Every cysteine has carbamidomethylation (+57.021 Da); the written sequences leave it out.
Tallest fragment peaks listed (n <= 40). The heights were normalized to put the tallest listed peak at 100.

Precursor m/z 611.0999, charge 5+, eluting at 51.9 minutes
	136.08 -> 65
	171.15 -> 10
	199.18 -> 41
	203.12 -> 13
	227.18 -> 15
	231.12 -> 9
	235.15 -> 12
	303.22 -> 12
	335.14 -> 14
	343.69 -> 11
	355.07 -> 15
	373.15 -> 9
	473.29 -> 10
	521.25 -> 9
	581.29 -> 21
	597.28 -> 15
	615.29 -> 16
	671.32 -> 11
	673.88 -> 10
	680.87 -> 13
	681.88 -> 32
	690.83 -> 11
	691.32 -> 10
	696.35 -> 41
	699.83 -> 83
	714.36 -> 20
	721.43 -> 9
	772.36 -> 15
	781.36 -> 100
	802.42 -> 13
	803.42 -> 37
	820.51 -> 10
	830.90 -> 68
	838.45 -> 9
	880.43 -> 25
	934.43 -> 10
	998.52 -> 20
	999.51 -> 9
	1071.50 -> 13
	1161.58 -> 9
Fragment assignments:
  934.43 y7
  1071.50 y8 +H
  671.32 y11^2 +GNV
  699.83 y12^2 +G
  781.36 y13^2 +Y
  521.25 y13^3
  830.90 y14^2 +V
  880.43 y15^2 +V
  615.29 b6
  714.36 b7 +V
  998.52 b10 +LGN
  1161.58 b11 +Y
  581.29 b11^2
  696.35 b13^2 +MV
  690.83 y12-H2O^2
  691.32 y12-NH3^2
  772.36 y13-H2O^2
  597.28 b6-H2O
  203.12 int(MV-CO)
  231.12 int(MV)
  335.14 int(GNY)
  136.08 immonium Y
Peptide matches:
* AFHTASVLGNYMVVYGGNVHTHYQEEK (confidence 90%)
Theoretical neutral mass: 3050.4345 Da
Precursor error: +9.4 ppm
Explained intensity: 68%
Cleavages seen: 11 of 26
Protein match: Multiple epidermal growth factor-like domains protein 8 (MEGF8, Q7Z7M0)
Residues: 449-475
Taxon: Homo sapiens
Neutral mass: 3050.463 Da
Residues the ladder does not order: A1-S6, L8-N10, G17-V19, T21-K27

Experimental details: Source organism: Homo sapiens. Proteolysis: trypsin. Fragmentation technique: HCD.